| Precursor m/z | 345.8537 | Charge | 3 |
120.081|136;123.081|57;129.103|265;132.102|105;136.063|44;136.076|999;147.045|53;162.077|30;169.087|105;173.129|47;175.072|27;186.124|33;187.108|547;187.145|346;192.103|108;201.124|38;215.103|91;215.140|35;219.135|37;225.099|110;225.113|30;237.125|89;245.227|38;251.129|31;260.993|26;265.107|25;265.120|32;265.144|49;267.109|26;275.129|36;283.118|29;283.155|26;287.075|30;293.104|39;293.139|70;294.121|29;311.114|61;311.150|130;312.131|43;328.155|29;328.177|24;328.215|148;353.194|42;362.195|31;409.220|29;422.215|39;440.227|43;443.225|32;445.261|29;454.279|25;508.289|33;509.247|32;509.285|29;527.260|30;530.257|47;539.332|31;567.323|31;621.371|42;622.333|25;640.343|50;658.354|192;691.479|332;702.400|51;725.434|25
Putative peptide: YTIKSHSSL, 99%
Theoretical neutral mass: 1034.5397 Da
Mass error: -0.4 ppm
Bond coverage: 6 of 8
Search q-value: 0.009
Species: Homo sapiens
Order not shown by the fragments: Y1-T2, H6-S7
Fragment matches:
m/z 132.102: y1
m/z 136.076: Y immonium
m/z 201.124: y2-H2O
m/z 219.135: y2
m/z 237.125: a2
m/z 265.120: b2
m/z 294.121: int. SHS-H2O
m/z 312.131: int. SHS
m/z 353.194: int. KSH
m/z 409.220: b7 2+
m/z 440.227: int. KSHS
m/z 443.225: y4
m/z 530.257: y5
m/z 640.343: y6-H2O
m/z 658.354: y6

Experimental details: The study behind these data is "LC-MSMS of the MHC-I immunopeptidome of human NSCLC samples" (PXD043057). Source organism: Homo sapiens. The sample: material: lung tumor tissue; clinical group: non-small cell lung carcinoma; extract: MHC class I immunoprecipitation (W6/32), eluted peptides. No protease step here; the peptides were measured undigested. Analysis was carried out on orbitrap.